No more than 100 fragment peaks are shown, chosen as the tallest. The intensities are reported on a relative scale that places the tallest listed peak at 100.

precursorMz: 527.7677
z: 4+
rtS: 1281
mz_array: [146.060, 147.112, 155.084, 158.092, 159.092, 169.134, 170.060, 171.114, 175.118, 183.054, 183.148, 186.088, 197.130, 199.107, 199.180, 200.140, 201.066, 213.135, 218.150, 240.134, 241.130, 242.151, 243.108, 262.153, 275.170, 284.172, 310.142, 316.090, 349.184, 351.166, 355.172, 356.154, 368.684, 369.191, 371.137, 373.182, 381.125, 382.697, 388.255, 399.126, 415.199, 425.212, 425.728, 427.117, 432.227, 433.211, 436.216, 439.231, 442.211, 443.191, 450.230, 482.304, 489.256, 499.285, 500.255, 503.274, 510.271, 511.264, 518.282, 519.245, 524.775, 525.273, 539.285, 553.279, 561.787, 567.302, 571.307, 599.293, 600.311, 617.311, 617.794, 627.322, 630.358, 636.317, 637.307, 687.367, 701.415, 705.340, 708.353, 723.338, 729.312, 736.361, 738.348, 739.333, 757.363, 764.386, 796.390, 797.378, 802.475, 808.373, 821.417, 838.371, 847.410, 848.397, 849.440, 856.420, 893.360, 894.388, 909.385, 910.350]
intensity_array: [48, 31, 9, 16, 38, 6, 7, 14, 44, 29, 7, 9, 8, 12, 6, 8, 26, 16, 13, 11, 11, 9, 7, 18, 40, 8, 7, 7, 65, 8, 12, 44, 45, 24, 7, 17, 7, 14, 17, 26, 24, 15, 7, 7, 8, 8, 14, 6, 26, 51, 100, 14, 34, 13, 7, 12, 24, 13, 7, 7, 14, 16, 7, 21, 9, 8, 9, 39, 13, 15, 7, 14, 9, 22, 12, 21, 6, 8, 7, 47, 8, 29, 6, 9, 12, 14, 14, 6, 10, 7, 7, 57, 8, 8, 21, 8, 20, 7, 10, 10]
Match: LMETIPMIPSASTSRGSSSR
Confidence: good, 90%
Could also be: none
Modifications: none
Formula: C86H150N26O31S2
Calculated monoisotopic mass: 2107.0402 Da
Precursor mass error: +0.7 ppm
Bonds covered: 5 of 19
Organism: Mus musculus
Observed mass: 2107.042 Da
Residues the ladder does not order: L1-T13, S14-G16
Peak annotations:
| m/z | ion |
|---|---|
| 175.118 | y1 |
| 262.153 | y2 |
| 349.184 | y3 |
| 436.216 | y4 |
| 736.361 | y7 |
| 368.684 | y7 2+ |
| 158.092 | y1-NH3 |

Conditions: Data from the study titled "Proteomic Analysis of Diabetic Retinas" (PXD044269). Sampled organism(s): Mus musculus. The sample: strain: C57BL/6J; material: retina; extract: global proteome (no glycan enrichment). For digestion, trypsin was used. Recorded with HCD fragmentation (instrument: LTQ Orbitrap Velos).